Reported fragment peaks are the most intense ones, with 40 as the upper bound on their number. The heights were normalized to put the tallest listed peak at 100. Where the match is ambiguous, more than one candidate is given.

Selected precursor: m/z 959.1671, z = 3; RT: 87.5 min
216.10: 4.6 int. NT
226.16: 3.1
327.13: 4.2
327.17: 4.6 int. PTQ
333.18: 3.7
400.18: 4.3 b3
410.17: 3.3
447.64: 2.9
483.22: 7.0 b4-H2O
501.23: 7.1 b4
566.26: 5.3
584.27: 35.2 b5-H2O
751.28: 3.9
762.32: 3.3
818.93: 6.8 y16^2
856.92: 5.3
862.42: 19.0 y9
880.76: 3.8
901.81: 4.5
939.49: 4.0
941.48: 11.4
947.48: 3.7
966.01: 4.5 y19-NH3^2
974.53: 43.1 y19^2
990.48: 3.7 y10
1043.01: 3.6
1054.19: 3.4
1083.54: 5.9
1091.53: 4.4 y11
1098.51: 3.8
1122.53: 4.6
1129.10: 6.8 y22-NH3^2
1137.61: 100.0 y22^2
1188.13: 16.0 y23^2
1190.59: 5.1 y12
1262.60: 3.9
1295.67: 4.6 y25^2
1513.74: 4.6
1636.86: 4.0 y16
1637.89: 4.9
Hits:
- (+43.01)-LENTTPTQPLTPLHVVTQNGAEASSVK (90%)
Modifications: carbamylation on the N-terminus
Elemental formula: C123H203N35O44
Monoisotopic mass: 2874.4723 Da
Intensity explained: 74%
Source protein: Zinc finger protein 609 (ZNF609, O15014)
Protein positions: 813-839
Taxon: Homo sapiens
Neutral mass: 2874.479 Da
Order taken from the database: L1-E2, P6-Q8, P9-T11, P12-V15, N19-K27

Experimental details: This one is from Homo sapiens. Recorded for this sample: strain: U2OS; extract: His10-SUMO-2 conjugate purification (denaturing). Proteins were cut into peptides with trypsin. MS/MS fragmentation: HCD.